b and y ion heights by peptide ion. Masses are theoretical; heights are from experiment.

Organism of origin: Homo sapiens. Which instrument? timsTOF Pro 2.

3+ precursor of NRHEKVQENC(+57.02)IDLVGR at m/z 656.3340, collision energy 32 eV
m/z 331.2088, intensità 400 y3
m/z 444.2929, intensità 200 y4
m/z 537.2528, intensità 927 b4
m/z 559.3198, intensità 800 y5
m/z 648.2991, intensità 927 b10^2
m/z 672.4039, intensità 455 y6
m/z 762.3546, intensità 836 b12^2
m/z 832.4346, intensità 727 y7
m/z 892.4748, intensità 364 b7
m/z 946.4775, intensità 182 y8
m/z 1075.5200, intensità 1000 y9

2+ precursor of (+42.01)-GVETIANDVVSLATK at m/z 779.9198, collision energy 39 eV
m/z 319.1976, intensità 550 y3
m/z 432.2816, intensità 137 y4
m/z 519.3137, intensità 650 y5
m/z 618.3821, intensità 150 y6
m/z 717.4505, intensità 1000 y7
m/z 832.4775, intensità 525 y8
m/z 946.5204, intensità 262 y9
m/z 1017.5575, intensità 575 y10
m/z 1130.6416, intensità 688 y11
m/z 1231.6892, intensità 400 y12

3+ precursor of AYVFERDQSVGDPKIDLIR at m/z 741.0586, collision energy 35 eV
m/z 334.1761, intensità 83 b3
m/z 379.2502, intensità 338 y6^2
m/z 401.2871, intensità 484 y3
m/z 427.7766, intensità 1000 y7^2
m/z 441.2112, intensità 350 b7^2
m/z 481.2445, intensità 280 b4
m/z 485.2900, intensità 204 y8^2
m/z 513.8007, intensità 178 y9^2
m/z 516.3140, intensità 134 y4
m/z 548.7565, intensità 140 b9^2
m/z 563.3350, intensità 490 y10^2
m/z 629.3981, intensità 484 y5
m/z 732.8413, intensità 134 b13^2
m/z 757.4930, intensità 236 y6
m/z 766.3882, intensità 236 b6
m/z 806.4443, intensità 70 y14^2
m/z 854.5458, intensità 134 y7
m/z 881.4152, intensità 242 b7
m/z 910.9443, intensità 140 b16^2
m/z 944.4998, intensità 363 y16^2
m/z 994.0340, intensità 198 y17^2
m/z 1009.4738, intensità 83 b8
m/z 1026.5942, intensità 70 y9
m/z 1075.5657, intensità 64 y18^2
m/z 1096.5059, intensità 166 b9
m/z 1195.5742, intensità 178 b10
m/z 1212.6947, intensità 153 y11
m/z 1367.6227, intensità 140 b12
m/z 1592.7704, intensità 223 b14

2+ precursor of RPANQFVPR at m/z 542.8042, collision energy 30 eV
m/z 272.1717, intensità 431 y2
m/z 439.2412, intensità 510 b4
m/z 518.3085, intensità 196 y4
m/z 567.2997, intensità 1000 b5
m/z 646.3671, intensità 863 y5
m/z 714.3682, intensità 1000 b6
m/z 813.4366, intensità 255 b7
m/z 928.4999, intensità 863 y8

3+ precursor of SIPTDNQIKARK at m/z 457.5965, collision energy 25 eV
m/z 374.2510, intensità 539 y3
m/z 486.7829, intensità 292 y8^2
m/z 502.3460, intensità 77 y4
m/z 534.7878, intensità 185 b10^2
m/z 537.3067, intensità 454 y9^2
m/z 585.8331, intensità 1000 y10^2
m/z 615.4301, intensità 200 y5
m/z 857.5316, intensità 208 y7
m/z 972.5585, intensità 169 y8
m/z 1073.6062, intensità 292 y9

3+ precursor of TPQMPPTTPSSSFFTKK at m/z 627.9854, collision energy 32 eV
m/z 327.1663, intensità 807 b3
m/z 335.6998, intensità 634 y5^2
m/z 376.2554, intensità 280 y3
m/z 458.2068, intensità 226 b4
m/z 514.7742, intensità 1000 y9^2
m/z 523.3239, intensità 108 y4
m/z 555.2595, intensità 247 b5
m/z 565.2980, intensità 290 y10^2
m/z 652.3123, intensità 312 b6
m/z 664.3483, intensità 495 y12^2
m/z 670.3923, intensità 108 y5
m/z 712.8746, intensità 258 y13^2
m/z 753.3600, intensità 129 b7
m/z 757.4243, intensità 516 y6
m/z 844.4564, intensità 484 y7
m/z 931.4883, intensità 495 y8
m/z 1028.5411, intensità 538 y9
m/z 1129.5887, intensità 269 y10

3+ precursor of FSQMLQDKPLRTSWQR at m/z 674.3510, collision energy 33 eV
m/z 235.1077, intensità 180 b2
m/z 363.1663, intensità 748 b3
m/z 494.2068, intensità 180 b4
m/z 522.2909, intensità 532 y8^2
m/z 576.2889, intensità 79 y4
m/z 586.3384, intensità 1000 y9^2
m/z 607.2908, intensità 101 b5
m/z 643.8518, intensità 173 y10^2
m/z 677.3365, intensità 72 y5
m/z 707.8811, intensità 518 y11^2
m/z 723.3821, intensità 151 b12^2
m/z 764.4232, intensità 806 y12^2
m/z 829.9434, intensità 899 y13^2
m/z 893.9727, intensità 410 y14^2
m/z 937.4887, intensità 425 y15^2
m/z 978.4713, intensità 151 b8
m/z 1043.5745, intensità 94 y8

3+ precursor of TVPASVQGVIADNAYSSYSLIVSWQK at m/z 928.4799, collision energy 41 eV
m/z 324.1792, intensità 559 y5^2
m/z 369.2133, intensità 294 b4
m/z 456.2453, intensità 255 b5
m/z 461.2507, intensità 333 y3
m/z 548.2827, intensità 1000 y4
m/z 647.3511, intensità 451 y5
m/z 740.3937, intensità 235 b8
m/z 760.4352, intensità 412 y6
m/z 839.4622, intensità 225 b9
m/z 873.5193, intensità 108 y7
m/z 960.5513, intensità 118 y8
m/z 1123.6146, intensità 98 y9
m/z 1138.6102, intensità 265 b12
m/z 1210.6466, intensità 431 y10
m/z 1252.6532, intensità 98 b13
m/z 1292.1581, intensità 559 y24^2
m/z 1297.6787, intensità 333 y11
m/z 1460.7421, intensità 304 y12

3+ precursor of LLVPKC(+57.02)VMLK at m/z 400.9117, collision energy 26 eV
m/z 260.1969, intensità 1000 y2
m/z 391.2374, intensità 585 y3
m/z 438.2457, intensità 659 y7^2
m/z 490.3058, intensità 317 y4
m/z 650.3364, intensità 708 y5
m/z 778.4314, intensità 561 y6
m/z 974.5526, intensità 244 y8

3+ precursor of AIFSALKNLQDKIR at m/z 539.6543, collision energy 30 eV
m/z 288.2030, intensità 358 y2
m/z 416.2980, intensità 925 y3
m/z 419.2289, intensità 149 b4
m/z 443.7589, intensità 1000 y7^2
m/z 507.8064, intensità 194 y8^2
m/z 599.8669, intensità 731 y10^2
m/z 601.3324, intensità 149 b11^2
m/z 643.3830, intensità 1000 y11^2
m/z 659.3835, intensità 358 y5
m/z 716.9172, intensità 522 y12^2
m/z 772.4676, intensità 492 y6
m/z 773.4592, intensità 552 y13^2
m/z 886.5105, intensità 522 y7
m/z 1014.6055, intensità 672 y8
m/z 1127.6896, intensità 149 y9

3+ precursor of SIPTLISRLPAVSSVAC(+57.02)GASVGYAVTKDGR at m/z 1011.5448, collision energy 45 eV
m/z 232.1404, intensità 321 y2
m/z 399.2238, intensità 160 b4
m/z 475.2623, intensità 173 y4
m/z 533.2880, intensità 224 y10^2
m/z 575.3531, intensità 192 b11^2
m/z 576.3100, intensità 64 y5
m/z 576.8040, intensità 327 y11^2
m/z 624.8873, intensità 199 b12^2
m/z 675.3784, intensità 410 y6
m/z 711.9194, intensità 263 b14^2
m/z 746.4155, intensità 128 y7
m/z 756.3672, intensità 256 y15^2
m/z 849.4174, intensità 64 y17^2
m/z 966.5003, intensità 224 y9
m/z 981.6091, intensità 1000 b9
m/z 1152.6007, intensità 256 y11
m/z 1248.7675, intensità 83 b12
m/z 1280.6593, intensità 160 y13
m/z 1368.2291, intensità 494 y27^2
m/z 1422.8315, intensità 64 b14
m/z 1440.6899, intensità 77 y14